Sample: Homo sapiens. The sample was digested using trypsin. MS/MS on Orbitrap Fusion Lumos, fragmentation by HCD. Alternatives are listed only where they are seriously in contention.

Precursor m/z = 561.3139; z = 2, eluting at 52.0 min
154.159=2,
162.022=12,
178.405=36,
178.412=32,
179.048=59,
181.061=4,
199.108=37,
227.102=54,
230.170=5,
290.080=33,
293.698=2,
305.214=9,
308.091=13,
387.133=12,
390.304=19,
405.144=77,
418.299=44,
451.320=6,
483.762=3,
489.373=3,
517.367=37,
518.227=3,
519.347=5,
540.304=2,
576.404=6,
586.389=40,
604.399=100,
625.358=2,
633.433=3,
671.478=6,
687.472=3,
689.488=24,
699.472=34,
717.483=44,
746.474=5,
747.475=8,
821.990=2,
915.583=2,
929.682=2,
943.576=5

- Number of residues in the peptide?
  Number of residues: 7.

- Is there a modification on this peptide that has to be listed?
  Yes, specifically a TMTpro tag on the N-terminus and carbamidomethylation on C7.

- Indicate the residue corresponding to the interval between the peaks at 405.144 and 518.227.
  It works out to 113.083, which fits leucine or isoleucine (L/I) (residue mass 113.084).

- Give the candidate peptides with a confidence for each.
  (+304.21)-IVSLPEC(+57.02), 99%

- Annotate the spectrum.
  - y1+, 179.048
- internal PE-CO, 199.108
- internal PE, 227.102
- y2-H2O+, 290.080
- tag ion, 305.214
- y2+, 308.091
- y3-H2O+, 387.133
- a1+, 390.304
- y3+, 405.144
- b1+, 418.299
- a2+, 489.373
- b2+, 517.367
- y4+, 518.227
- a3+, 576.404
- b3-H2O+, 586.389
- b3+, 604.399
- a4+, 689.488
- b4-H2O+, 699.472
- b4+, 717.483
- a6+, 915.583
- b6+, 943.576

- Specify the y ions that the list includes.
  y1, y2, y3 and y4.

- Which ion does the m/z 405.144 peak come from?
  For m/z 405.144, the assignment is y3+: the last 3 residues (PEC), charge 1+.

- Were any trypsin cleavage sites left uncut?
  Missed cleavages: none.